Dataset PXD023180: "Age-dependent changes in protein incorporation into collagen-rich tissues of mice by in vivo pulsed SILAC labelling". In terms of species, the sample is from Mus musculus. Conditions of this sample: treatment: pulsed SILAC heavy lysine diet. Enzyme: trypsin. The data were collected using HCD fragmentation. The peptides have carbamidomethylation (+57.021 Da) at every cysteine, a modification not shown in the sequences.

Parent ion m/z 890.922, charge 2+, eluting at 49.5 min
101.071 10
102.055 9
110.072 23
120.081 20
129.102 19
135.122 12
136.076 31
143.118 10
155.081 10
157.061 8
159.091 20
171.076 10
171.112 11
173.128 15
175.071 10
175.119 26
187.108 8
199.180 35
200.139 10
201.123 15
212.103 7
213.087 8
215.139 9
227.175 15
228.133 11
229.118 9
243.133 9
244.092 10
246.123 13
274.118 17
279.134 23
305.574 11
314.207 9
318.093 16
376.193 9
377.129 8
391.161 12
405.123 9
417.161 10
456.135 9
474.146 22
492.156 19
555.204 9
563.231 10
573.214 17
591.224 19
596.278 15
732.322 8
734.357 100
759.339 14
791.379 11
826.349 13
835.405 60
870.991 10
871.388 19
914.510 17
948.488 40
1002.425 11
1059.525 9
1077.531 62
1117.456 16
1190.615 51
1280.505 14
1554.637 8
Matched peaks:
immonium E	102.06
immonium F	120.08
b2-H2O	157.06
b2	175.07
y1	175.12
int. LT	215.14
int. IE	243.13
b3-H2O	244.09
int. SDD	318.09
b4	377.13
int. SSDD	405.12
int. SDDV	417.16
b5-H2O	474.15
b5	492.16
a6	563.23
b6-H2O	573.21
b6	591.22
y6	734.36
y7	835.41
y8	948.49
y9-H2O	1059.53
y9	1077.53
y10	1190.62
Peptide candidates:
#1 SSSDDVIELTPSNFNR, near certain
Elemental formula: C74H117N21O30; Monoisotopic mass: 1779.8275 Da; Protein match: Protein disulfide-isomerase A6 (Pdia6, Q922R8); Protein positions: 22-37; Species: Mus musculus; Precursor neutral mass: 1779.829 Da; Residues whose order the peaks leave open: S3-D4, P11-N15